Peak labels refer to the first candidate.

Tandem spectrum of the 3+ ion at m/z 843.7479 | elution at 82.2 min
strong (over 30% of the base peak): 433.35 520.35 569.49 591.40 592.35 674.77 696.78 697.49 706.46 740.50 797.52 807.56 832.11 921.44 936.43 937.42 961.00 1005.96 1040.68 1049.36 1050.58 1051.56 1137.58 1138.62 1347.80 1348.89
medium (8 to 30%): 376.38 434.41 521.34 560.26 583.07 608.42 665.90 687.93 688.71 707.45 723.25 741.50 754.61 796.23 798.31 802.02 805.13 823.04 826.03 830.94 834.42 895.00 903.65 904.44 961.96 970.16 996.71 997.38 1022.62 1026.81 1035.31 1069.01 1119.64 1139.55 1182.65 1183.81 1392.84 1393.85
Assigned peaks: 376.38 = y1, 433.35 = y2, 434.41 = y2 M+1, 520.35 = y3, 521.34 = y3 M+1, 591.40 = y4, 608.42 = b4, 674.77 = b11++, 687.93 = y11-H2O++, 696.78 = y11++, 706.46 = y5, 707.45 = y5 M+1, 723.25 = b5, 740.50 = y12++, 754.61 = b12++, 797.52 = y13++, 805.13 = b13++, 834.42 = y6, 895.00 = y15-H2O++, 904.44 = y15++ or y7-NH3, 921.44 = y7, 936.43 = b7, 937.42 = b7 M+1, 961.00 = b16-H2O++ or y16++, 970.16 = b16++, 996.71 = b17-H2O++, 1005.96 = b17++, 1022.62 = y8, 1049.36 = b18++, 1119.64 = b9-H2O, 1137.58 = b9, 1138.62 = b9 M+1, 1182.65 = y9, 1183.81 = y9 M+1, 1347.80 = b11, 1348.89 = b11 M+1, 1392.84 = y11, 1393.85 = y11 M+1
Interpretation: [+229.1629]-SGAYDNVNSPIC[+57.0215]TSQDASGK[+229.1629]
ID confidence: 0.99
Other possibilities: nothing close
PTMs: a TMT 6/10/11-plex tag on the N-terminus, carbamidomethylation on C12 and a TMT 6/10/11-plex tag on K20
Molecular formula: C99[13C]8H171N27[15N]2O39S
Calculated mass: 2528.2219 Da
Error: -0.0 ppm
Bond coverage: 14 of 19
Protein: Succinate-semialdehyde dehydrogenase, mitochondrial (PAPYR_4398, A0ABQ8UMG2)
Position in protein: 58-77
Organism: Paratrimastix pyriformis
Neutral mass: 2528.222 Da
Specificity: one end was not made by the enzyme

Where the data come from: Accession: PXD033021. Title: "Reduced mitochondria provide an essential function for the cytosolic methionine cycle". Species of origin: Paratrimastix pyriformis. Conditions of this sample: material: cells; tmt channels: differential centrifugation subcellular fractions (LOPIT). Proteins were cut into peptides with trypsin. Acquired on Orbitrap Fusion with CID. Fragment masses are of low resolution, good to about 0.5 m/z.